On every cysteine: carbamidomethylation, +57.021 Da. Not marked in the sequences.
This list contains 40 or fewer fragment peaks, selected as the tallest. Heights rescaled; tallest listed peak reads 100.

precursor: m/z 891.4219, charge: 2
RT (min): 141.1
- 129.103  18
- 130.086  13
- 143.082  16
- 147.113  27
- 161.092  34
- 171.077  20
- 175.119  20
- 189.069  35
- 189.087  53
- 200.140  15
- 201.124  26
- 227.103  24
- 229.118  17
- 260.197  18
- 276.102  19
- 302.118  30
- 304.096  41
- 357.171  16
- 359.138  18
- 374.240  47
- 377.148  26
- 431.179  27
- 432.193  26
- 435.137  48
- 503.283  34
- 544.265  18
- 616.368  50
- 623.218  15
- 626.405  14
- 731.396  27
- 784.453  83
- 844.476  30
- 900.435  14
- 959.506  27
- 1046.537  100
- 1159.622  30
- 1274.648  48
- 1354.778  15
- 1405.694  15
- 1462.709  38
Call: TSMGMDISDLDLENIK 99%
PTMs: none
Formula: C73H124N18O29S2
Calculated mass: 1780.8223 Da
Precursor error: +3.9 ppm
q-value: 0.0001
Source protein: Nucleolar protein 56 (nol-56, Q21276)
Order taken from the database: T1-S2
Fragment annotation:
| m/z | ion |
|---|---|
| 1046.537 | y9 |
| 189.087 | b2 |
| 616.368 | y5 |
| 1274.648 | y11 |
| 435.137 | internal MGMD |
| 374.240 | y3 |
| 304.096 | internal GMD |
| 1462.709 | y13 |
| 189.069 | internal MG |
| 503.283 | y4 |
| 161.092 | a2 |
| 302.118 | b3-H2O |
| 1159.622 | y10 |
| 844.476 | y7 |
| 147.113 | y1 |
| 431.179 | internal DISD |
| 959.506 | y8 |
| 731.396 | y6 |
| 377.148 | b4 |
| 201.124 | internal IS |
| 171.077 | b2-H2O |
| 276.102 | internal SMG |
| 129.103 | y1-H2O |
| 260.197 | y2 |
| 359.138 | b4-H2O |
| 229.118 | internal DI |
| 1405.694 | y12 |
| 623.218 | b6 |
| 130.086 | y1-NH3 |

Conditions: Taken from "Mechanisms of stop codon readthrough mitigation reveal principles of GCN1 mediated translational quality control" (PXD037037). The study covers Caenorhabditis elegans and Homo sapiens. Proteins were digested with trypsin. Fragmentation was carried out by HCD, with Q Exactive HF as the instrument.